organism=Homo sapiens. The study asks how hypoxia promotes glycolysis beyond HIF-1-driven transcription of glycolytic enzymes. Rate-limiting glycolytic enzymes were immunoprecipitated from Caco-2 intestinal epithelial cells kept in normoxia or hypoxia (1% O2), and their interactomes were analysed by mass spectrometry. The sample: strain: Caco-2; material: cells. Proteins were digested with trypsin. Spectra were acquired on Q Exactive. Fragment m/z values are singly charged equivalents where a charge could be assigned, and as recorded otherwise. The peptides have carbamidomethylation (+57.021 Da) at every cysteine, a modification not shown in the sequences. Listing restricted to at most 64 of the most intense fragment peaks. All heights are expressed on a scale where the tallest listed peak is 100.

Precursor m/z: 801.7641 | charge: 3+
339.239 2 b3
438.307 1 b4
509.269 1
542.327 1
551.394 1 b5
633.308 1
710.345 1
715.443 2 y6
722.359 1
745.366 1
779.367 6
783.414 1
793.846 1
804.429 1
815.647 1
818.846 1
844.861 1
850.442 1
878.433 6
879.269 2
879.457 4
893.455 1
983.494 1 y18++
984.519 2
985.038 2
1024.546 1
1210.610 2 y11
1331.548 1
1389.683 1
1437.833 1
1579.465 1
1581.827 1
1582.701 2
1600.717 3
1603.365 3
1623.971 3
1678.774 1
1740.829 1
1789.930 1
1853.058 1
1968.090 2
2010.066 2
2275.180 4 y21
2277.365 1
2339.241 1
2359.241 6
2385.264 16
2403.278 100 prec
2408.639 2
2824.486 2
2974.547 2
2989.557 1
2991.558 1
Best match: KPLVIIAEDVDGEALSTLVLNR with a calcium ion in place of two protons (+37.947 Da); the site is not settled - possible, 40%; else anything else - possible, 60%
Neutral mass: 2402.270 Da